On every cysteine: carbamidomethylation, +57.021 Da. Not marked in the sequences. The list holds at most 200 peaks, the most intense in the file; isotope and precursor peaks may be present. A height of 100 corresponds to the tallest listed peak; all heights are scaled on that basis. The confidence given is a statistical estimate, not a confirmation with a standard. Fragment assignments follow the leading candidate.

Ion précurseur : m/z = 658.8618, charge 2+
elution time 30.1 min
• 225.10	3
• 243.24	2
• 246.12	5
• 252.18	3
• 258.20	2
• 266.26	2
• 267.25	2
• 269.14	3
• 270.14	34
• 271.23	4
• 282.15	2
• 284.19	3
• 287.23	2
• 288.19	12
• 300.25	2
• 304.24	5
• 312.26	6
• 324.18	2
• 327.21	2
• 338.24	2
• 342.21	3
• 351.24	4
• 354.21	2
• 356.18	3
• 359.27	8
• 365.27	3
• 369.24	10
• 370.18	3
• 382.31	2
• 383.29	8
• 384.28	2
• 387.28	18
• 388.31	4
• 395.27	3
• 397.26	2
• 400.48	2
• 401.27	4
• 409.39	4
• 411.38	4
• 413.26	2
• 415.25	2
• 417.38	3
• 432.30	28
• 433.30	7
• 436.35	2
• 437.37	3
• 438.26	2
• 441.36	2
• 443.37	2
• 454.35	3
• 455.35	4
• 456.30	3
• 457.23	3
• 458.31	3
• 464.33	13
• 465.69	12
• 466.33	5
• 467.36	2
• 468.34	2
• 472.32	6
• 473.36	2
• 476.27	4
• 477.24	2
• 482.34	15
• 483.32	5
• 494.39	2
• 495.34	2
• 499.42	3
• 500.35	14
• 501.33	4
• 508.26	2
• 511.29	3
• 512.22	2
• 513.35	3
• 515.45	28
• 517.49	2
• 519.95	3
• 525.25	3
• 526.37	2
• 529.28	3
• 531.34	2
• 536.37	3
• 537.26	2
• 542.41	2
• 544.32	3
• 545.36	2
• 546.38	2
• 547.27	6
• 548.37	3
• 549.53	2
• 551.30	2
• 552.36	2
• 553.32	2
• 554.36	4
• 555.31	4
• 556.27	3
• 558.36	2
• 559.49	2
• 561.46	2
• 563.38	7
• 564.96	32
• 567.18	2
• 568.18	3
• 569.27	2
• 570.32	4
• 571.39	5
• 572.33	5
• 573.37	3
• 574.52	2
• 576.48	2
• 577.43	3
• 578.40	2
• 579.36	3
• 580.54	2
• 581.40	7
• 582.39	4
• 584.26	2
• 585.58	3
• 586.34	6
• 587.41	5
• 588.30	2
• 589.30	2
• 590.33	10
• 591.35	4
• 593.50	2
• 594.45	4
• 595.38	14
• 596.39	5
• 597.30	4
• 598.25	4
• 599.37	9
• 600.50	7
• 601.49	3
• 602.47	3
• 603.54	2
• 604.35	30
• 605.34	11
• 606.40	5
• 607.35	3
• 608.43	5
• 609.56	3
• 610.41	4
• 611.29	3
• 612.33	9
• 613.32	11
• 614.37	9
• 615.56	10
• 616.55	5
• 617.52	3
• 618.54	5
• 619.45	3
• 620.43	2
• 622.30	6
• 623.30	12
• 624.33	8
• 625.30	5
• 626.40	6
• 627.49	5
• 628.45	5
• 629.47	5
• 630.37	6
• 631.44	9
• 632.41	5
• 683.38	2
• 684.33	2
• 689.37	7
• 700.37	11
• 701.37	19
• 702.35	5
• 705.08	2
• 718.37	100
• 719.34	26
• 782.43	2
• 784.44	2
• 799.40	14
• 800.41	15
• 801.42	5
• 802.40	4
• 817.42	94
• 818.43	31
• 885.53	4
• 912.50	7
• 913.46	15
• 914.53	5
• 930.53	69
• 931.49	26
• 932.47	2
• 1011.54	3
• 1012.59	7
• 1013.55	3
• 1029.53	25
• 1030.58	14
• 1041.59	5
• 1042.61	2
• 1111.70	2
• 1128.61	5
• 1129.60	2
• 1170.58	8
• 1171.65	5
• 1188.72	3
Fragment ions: 270.14 = b3-H2O, 288.19 = b3, 359.27 = a4, 369.24 = b4-H2O, 370.18 = b4-H2O isotope, 387.28 = b4, 388.31 = b4 isotope, 432.30 = y3, 433.30 = y3 isotope, 465.69 = y8^2, 472.32 = a5, 482.34 = b5-H2O, 483.32 = b5-H2O isotope, 500.35 = b5, 501.33 = b5 isotope, 515.45 = y9^2, 547.27 = y4, 548.37 = y4 isotope, 564.96 = y10^2, 581.40 = b6-H2O, 599.37 = b6, 604.35 = y5, 605.34 = y5 isotope, 615.56 = y11^2, 700.37 = y6-H2O, 701.37 = y6-NH3, 702.35 = y6-NH3 isotope, 718.37 = y6, 719.34 = y6 isotope, 799.40 = y7-H2O, 800.41 = y7-NH3, 801.42 = y7-NH3 isotope, 817.42 = y7, 818.43 = y7 isotope, 885.53 = b9, 913.46 = y8-NH3, 914.53 = y8-NH3 isotope, 930.53 = y8, 931.49 = y8 isotope, 1029.53 = y9, 1030.58 = y9 isotope, 1041.59 = b10, 1042.61 = b10 isotope
Candidates: {"STVVLVNGDREK": "very strong"}
PTMs: none | Formula: C55H97N17O20 | Matched intensity: 58% | Backbone bonds with an ion: 10 of 11 | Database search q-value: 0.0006 | Protein match: Mitochondrial RNA binding complex 1 subunit (TCDM_03925, V5BHU4) | Organism: Trypanosoma cruzi | Observed mass: 1315.709 Da | Residues whose order the peaks leave open: E11-K12

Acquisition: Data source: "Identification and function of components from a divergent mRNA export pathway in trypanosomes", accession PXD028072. Source species: Trypanosoma cruzi Dm28c. The sample: strain: Dm28c; treatment: pull-down bait TcSub2. Digested with trypsin. The experiment used LTQ Orbitrap XL ETD as its mass spectrometer. The fragment scans are low resolution (about ±0.5 m/z).